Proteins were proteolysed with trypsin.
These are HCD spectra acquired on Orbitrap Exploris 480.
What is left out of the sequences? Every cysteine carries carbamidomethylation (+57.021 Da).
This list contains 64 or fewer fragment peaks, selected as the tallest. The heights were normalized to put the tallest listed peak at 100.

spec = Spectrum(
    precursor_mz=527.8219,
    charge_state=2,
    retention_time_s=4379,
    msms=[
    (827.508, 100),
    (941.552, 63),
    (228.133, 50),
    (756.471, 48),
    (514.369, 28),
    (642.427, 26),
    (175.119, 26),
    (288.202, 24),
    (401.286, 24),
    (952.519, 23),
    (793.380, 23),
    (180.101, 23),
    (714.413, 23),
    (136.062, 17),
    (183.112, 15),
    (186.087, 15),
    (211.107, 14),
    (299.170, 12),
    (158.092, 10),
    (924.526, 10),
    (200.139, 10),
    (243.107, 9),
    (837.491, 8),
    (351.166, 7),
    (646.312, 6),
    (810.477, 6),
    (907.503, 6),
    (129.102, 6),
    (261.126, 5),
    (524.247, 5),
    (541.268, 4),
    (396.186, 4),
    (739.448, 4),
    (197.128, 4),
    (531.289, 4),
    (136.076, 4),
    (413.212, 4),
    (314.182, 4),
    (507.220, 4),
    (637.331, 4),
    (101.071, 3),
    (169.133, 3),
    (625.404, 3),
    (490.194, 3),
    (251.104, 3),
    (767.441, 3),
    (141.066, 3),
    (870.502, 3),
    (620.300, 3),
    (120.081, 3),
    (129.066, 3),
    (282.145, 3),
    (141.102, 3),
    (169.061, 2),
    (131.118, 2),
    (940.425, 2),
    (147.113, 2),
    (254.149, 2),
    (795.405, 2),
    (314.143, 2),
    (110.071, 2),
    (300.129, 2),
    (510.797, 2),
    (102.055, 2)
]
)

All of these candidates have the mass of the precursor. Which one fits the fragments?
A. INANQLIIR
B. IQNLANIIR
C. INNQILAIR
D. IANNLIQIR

Option: A; peptide: INANQLIIR.

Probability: 99%
Peak identities:
immonium Q: 101.071
y1-NH3: 158.092
y1: 175.119
int NA: 186.087
a2: 200.139
b2-NH3: 211.107
b2: 228.133
int NQ: 243.107
b3-NH3: 282.145
y2: 288.202
b3: 299.170
int NAN: 300.129
int ANQ: 314.143
b4-NH3: 396.186
y3: 401.286
b4: 413.212
y4: 514.369
b5-NH3: 524.247
b5: 541.268
y5-NH3: 625.404
b6-NH3: 637.331
y5: 642.427
y6-NH3: 739.448
y6: 756.471
b7: 767.441
y7-NH3: 810.477
y7: 827.508
y8-NH3: 924.526
y8: 941.552